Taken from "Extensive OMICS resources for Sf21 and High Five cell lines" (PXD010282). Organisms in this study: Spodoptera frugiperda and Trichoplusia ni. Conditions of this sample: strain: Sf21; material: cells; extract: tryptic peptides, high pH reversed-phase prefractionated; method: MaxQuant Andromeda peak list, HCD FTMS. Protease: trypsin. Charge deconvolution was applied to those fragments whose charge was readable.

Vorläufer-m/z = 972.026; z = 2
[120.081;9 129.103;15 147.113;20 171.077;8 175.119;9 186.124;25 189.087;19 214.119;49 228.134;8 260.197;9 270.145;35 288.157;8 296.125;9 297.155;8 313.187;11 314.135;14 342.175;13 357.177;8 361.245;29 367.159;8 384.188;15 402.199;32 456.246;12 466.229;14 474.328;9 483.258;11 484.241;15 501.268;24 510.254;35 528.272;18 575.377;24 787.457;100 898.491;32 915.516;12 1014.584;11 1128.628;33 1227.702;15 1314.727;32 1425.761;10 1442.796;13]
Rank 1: STVNVQSVNVQPDTITLK
Match confidence: almost certain
Formula: C83H143N23O30
Monoisotopic mass: 1942.0371 Da
Bond coverage: 15 of 17
Peak annotations:
- y7, 787.457
- int(VN), 214.119
- b3-18, 270.145
- y10, 1128.628
- b4, 402.199
- y8-17, 898.491
- y12, 1314.727
- y3, 361.245
- int(VN-28), 186.124
- b5, 501.268
- y5, 575.377
- y1, 147.113
- b2, 189.087
- y1-18, 129.103
- b4-18, 384.188
- y11, 1227.702
- b5-17, 484.241
- int(PDT), 314.135
- y13, 1442.796
- y8, 915.516
- int(VNV), 313.187
- y9, 1014.584
- b5-18, 483.258
- y13-17, 1425.761
- y2, 260.197
- y4, 474.328
- int(PDT-18), 296.125
- b3, 288.157
- int(VQ), 228.134
- b2-18, 171.077